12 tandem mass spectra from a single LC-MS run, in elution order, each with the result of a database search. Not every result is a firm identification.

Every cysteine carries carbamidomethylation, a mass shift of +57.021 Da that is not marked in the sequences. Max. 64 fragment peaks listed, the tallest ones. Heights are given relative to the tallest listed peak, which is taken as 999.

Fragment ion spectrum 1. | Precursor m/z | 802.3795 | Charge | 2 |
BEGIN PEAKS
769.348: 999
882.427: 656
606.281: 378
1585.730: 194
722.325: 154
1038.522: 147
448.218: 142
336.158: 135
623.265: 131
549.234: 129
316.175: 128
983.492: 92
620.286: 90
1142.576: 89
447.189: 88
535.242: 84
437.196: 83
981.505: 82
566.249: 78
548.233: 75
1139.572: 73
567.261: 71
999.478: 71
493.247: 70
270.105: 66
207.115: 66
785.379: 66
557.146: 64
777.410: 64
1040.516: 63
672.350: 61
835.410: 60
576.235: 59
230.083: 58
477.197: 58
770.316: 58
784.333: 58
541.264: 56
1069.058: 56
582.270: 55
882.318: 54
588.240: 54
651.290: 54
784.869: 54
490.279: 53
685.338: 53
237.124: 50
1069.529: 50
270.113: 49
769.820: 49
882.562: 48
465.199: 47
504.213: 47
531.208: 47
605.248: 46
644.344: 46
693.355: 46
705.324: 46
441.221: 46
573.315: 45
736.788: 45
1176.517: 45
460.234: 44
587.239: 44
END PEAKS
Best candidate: AYTETGVIYASTDGR [99%]
Calculated mass: 1602.7526 Da
Interpreted peaks:
  448.218 y4
  535.242 y5
  606.281 y6
  769.348 y7
  882.427 y8
  981.505 y9
  1038.522 y10
  1139.572 y11
  685.338 y13 2+
  336.158 b3
  465.199 b4
  566.249 b5
  623.265 b6
  722.325 b7
  835.410 b8
  1069.529 b10
  447.189 b4-H2O
  548.233 b5-H2O
  605.248 b6-H2O
  207.115 a2

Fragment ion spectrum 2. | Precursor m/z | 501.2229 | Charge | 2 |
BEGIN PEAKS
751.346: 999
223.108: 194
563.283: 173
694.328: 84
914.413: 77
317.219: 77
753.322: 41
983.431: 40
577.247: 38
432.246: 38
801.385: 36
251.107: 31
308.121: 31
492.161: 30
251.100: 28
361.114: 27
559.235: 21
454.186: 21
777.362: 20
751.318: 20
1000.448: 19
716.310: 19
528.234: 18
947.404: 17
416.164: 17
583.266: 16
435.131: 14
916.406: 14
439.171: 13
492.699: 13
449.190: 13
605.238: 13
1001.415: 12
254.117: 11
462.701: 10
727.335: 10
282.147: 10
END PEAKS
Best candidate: SYGMMDGIK [99%]
Calculated mass: 1000.4358 Da
Interpreted peaks:
  317.219 y3
  432.246 y4
  563.283 y5
  282.147 y5 2+
  694.328 y6
  751.346 y7
  914.413 y8
  251.100 b2
  308.121 b3
  439.171 b4
  449.190 y8-NH3 2+
  223.108 a2

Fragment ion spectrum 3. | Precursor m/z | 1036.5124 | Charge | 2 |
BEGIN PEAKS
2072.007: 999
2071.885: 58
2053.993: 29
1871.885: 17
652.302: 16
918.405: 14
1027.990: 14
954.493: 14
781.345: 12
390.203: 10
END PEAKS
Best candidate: TVQANVNNISLHEFDNTR [90%]
Calculated mass: 2071.0083 Da
Interpreted peaks:
  390.203 y3
  652.302 y5
  781.345 y6
  918.405 y7
  1871.885 y16
  954.493 b9
  1027.990 prec-NH3 2+
  2072.007 prec

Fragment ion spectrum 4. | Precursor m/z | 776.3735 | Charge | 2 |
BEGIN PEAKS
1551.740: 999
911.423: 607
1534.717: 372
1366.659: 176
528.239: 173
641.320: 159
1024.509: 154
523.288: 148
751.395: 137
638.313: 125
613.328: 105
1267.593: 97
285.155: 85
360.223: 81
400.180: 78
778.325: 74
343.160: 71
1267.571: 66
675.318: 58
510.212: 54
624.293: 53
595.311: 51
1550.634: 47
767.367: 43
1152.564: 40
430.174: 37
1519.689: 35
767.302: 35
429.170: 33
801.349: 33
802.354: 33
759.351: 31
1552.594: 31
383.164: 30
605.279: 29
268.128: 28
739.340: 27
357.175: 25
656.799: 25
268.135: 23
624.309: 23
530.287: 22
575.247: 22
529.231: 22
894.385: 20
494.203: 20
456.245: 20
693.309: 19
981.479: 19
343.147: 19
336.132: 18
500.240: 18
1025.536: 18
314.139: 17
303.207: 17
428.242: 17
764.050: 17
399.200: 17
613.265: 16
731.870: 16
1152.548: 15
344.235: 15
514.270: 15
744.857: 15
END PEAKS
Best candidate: GQVDQICLDYGGVK [99%]
Calculated mass: 1550.7399 Da
Interpreted peaks:
  303.207 y3
  360.223 y4
  523.288 y5
  638.313 y6
  751.395 y7
  911.423 y8
  1024.509 y9
  1152.564 y10
  1267.593 y11
  1366.659 y12
  285.155 b3
  400.180 b4
  528.239 b5
  641.320 b6
  801.349 b7
  894.385 y8-NH3
  675.318 y12-NH3 2+
  739.340 y13-NH3 2+
  268.128 b3-NH3
  624.293 b6-NH3
  613.328 a6
  767.367 prec-H2O 2+
  1551.740 prec
  343.160 internal QVD
  357.175 internal DQI
  456.245 internal VDQI
  802.354 b7 isotope

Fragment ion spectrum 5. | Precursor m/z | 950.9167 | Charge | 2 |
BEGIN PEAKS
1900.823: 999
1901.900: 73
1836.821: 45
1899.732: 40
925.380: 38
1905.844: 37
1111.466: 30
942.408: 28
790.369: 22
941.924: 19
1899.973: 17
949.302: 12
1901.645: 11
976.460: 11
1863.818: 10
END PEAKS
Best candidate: DKDGNFIWPGYGDNM[Oxidation]R [60%] or other [40%]
Interpreted peaks:
  925.380 y8
  1111.466 y9
  790.369 b7
  976.460 b8
  941.924 prec-H2O 2+
  942.408 prec-NH3 2+
  1900.823 prec

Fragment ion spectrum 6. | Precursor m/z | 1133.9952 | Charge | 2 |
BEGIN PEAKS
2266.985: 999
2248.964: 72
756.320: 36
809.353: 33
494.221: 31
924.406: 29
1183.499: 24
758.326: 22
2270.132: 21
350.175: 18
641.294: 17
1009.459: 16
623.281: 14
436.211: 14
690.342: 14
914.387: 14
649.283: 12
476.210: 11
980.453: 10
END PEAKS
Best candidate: SYGSVFDASGLCVNSDATSSSR [90%]
Calculated mass: 2265.9808 Da
Interpreted peaks:
  436.211 y4
  924.406 y9
  1183.499 y11
  980.453 y19 2+
  494.221 b5
  641.294 b6
  756.320 b7
  914.387 b9
  476.210 b5-H2O
  623.281 b6-H2O
  809.353 b8-H2O
  2266.985 prec

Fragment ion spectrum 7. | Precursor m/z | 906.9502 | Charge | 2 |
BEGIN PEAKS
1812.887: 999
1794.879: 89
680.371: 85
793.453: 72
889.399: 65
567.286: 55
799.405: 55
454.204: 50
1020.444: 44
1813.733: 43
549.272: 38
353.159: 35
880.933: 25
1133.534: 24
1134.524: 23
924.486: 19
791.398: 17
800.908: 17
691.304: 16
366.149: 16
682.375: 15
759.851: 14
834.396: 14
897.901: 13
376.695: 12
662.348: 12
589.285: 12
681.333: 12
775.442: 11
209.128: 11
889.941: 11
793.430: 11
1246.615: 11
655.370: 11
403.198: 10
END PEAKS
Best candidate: SQHTLIIMPTWNDEK [99%]
Calculated mass: 1811.8876 Da
Interpreted peaks:
  691.304 y5
  889.399 y7
  1020.444 y8
  1133.534 y9
  1246.615 y10
  799.405 y13 2+
  353.159 b3
  454.204 b4
  567.286 b5
  680.371 b6
  793.453 b7
  924.486 b8
  549.272 b5-H2O
  775.442 b7-H2O
  1812.887 prec

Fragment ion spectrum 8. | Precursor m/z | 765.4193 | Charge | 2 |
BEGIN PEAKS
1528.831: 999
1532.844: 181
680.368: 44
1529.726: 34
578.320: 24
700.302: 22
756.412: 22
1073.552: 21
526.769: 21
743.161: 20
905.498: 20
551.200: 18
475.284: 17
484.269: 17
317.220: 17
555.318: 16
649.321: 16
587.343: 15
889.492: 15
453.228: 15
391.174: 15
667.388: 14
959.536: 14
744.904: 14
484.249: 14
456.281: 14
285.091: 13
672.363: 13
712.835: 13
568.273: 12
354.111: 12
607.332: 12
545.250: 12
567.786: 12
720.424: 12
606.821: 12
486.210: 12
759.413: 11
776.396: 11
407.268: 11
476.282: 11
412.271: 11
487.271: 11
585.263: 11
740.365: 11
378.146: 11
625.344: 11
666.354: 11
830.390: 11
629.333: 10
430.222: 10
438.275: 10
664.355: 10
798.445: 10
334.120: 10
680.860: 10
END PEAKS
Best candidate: GLFGHIDITTGTLGK [90%]
Calculated mass: 1528.8249 Da
Interpreted peaks:
  317.220 y3
  475.284 y5
  905.498 y9
  578.320 y11 2+
  606.821 y12 2+
  680.368 y13 2+
  625.344 b6
  740.365 b7
  607.332 b6-H2O
  756.412 prec-H2O 2+

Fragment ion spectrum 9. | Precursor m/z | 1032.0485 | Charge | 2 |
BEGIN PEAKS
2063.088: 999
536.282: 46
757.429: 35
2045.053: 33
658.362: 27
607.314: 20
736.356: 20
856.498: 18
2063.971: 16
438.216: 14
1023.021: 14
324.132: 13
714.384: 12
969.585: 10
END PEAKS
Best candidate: HDAIVAETEQLVVNNAALR [90%]
Calculated mass: 2062.0807 Da
Interpreted peaks:
  658.362 y6
  757.429 y7
  856.498 y8
  969.585 y9
  324.132 b3
  536.282 b5
  607.314 b6
  736.356 b7
  2063.088 prec

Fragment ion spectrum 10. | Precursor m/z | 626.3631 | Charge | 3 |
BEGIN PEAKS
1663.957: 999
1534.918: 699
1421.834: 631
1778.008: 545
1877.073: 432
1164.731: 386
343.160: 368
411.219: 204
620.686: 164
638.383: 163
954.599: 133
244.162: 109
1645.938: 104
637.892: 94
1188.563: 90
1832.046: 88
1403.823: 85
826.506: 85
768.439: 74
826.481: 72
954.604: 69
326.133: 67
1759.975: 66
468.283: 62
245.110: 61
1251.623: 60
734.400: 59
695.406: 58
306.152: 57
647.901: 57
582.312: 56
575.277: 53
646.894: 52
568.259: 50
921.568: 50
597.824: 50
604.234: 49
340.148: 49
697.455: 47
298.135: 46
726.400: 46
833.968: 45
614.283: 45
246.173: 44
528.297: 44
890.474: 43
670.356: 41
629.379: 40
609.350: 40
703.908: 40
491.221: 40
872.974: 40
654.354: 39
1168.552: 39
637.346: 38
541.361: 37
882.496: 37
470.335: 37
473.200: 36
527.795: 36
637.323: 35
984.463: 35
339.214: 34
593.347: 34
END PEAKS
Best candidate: VNELEQPLKEGVALLPK [99%]
Calculated mass: 1876.0670 Da
Interpreted peaks:
  244.162 y2
  470.335 y4
  541.361 y5
  697.455 y7
  826.506 y8
  954.599 y9
  1164.731 y11
  646.894 y12 2+
  1421.834 y13
  1534.918 y14
  1663.957 y15
  1778.008 y16
  343.160 b3
  637.892 y12-H2O 2+
  638.383 y12-NH3 2+
  1403.823 y13-H2O
  1645.938 y15-H2O
  1759.975 y16-H2O
  326.133 b3-NH3
  568.259 b5-NH3
  582.312 b10-NH3 2+
  620.686 prec-NH3 3+
  1877.073 prec
  468.283 internal PLKE

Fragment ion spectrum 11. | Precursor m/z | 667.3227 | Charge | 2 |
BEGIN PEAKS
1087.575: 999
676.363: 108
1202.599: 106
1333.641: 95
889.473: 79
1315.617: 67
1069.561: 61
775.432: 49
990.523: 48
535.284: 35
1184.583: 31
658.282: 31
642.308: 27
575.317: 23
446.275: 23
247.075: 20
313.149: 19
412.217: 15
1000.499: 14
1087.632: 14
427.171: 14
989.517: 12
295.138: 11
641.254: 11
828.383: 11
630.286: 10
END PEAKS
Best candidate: MDPTNVTEWLK [99%]
Calculated mass: 1332.6384 Da
Interpreted peaks:
  446.275 y3
  575.317 y4
  676.363 y5
  775.432 y6
  889.473 y7
  990.523 y8
  1087.575 y9
  1202.599 y10
  247.075 b2
  658.282 b6
  1069.561 y9-H2O
  535.284 y9-H2O 2+
  1184.583 y10-H2O
  641.254 b6-NH3
  630.286 a6
  1333.641 prec
  295.138 internal PTN-H2O
  313.149 internal PTN
  412.217 internal PTNV
  642.308 internal PTNVTE

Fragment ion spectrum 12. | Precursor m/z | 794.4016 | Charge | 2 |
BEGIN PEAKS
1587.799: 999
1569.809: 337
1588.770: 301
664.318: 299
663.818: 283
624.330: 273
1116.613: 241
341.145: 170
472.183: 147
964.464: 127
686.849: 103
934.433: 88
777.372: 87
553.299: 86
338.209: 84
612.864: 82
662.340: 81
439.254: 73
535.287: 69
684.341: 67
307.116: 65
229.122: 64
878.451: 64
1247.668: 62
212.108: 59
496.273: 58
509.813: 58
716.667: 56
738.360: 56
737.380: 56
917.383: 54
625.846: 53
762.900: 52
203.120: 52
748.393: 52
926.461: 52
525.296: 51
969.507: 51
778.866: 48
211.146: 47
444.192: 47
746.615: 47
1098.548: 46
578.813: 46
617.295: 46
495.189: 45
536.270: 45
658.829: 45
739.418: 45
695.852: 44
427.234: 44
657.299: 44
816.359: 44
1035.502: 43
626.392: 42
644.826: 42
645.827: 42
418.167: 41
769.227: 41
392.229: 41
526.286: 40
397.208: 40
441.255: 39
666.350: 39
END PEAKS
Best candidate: NPEMPFVM[Oxidation]IQLPR [90%]
Calculated mass: 1586.7949 Da
Interpreted peaks:
  626.392 y5
  1116.613 y9
  1247.668 y10
  624.330 y10 2+
  737.380 y12 2+
  341.145 b3
  472.183 b4
  1587.799 prec

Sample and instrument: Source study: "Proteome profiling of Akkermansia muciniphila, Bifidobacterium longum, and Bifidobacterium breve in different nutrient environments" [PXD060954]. Derived from Akkermansia muciniphila ATCC BAA-835. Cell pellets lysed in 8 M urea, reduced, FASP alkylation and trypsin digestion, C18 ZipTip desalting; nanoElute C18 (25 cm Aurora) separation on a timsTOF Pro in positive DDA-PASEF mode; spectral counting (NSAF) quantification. Experimental condition: strain: ATCC BAA-835; treatment: monoculture; medium: BHI base medium; material: cell pellet; time: 24 h. Digested with trypsin. For these measurements the instrument was timsTOF Pro.